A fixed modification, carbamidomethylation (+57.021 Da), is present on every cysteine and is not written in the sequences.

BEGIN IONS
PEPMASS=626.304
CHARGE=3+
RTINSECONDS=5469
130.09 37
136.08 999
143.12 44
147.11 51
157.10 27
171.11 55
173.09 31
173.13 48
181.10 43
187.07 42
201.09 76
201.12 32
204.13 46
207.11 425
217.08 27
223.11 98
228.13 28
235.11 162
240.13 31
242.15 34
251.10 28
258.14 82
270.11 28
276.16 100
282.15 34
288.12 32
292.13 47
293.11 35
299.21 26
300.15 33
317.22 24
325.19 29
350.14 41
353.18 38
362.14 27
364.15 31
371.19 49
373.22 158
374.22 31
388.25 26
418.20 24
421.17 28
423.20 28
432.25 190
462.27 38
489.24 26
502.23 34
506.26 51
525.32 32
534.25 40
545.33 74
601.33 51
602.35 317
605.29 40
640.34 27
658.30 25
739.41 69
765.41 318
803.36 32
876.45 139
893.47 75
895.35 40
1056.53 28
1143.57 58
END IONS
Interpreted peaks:
- 147.11: y1 +K
- 276.16: y2 +E
- 432.25: y4 +GV
- 545.33: y5 +L
- 602.35: y6 +G
- 765.41: y7 +Y
- 893.47: y8 +Q
- 1056.53: y9 +Y
- 1143.57: y10 +S
- 235.11: b2 +AY
- 364.15: b3 +E
- 421.17: b4 +G
- 534.25: b5 +L
- 605.29: b6 +A
- 130.09: y1-NH3
- 258.14: y2-H2O
- 876.45: y8-NH3
- 803.36: b8-H2O
- 207.11: a2
- 506.26: a5
- 143.12: int. GL-CO
- 157.10: int. GV
- 171.11: int. GL
- 173.09: int. AE-CO
- 187.07: int. EG
- 201.09: int. AE
- 217.08: int. ES
- 223.11: int. SY-CO
- 228.13: int. GLG
- 242.15: int. GLA
- 251.10: int. SY
- 270.11: int. AES-H2O
- 282.15: int. EGL-H2O
- 288.12: int. AES
- 292.13: int. YQ
- 293.11: int. YE
- 300.15: int. EGL
- 350.14: int. YEG
- 371.19: int. EGLA
- 136.08: immonium Y
Proposed sequence: AYEGLAESYQYGLGVEK - very strong
Elemental formula: C85H125N19O29 | Calculated monoisotopic mass: 1875.8891 Da | Intensity explained: 81% | Bond coverage: 14 of 16 | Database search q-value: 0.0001

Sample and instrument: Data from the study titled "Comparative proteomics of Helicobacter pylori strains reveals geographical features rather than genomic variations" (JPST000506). The sample: organism: Helicobacter pylori. The proteins had been digested by trypsin.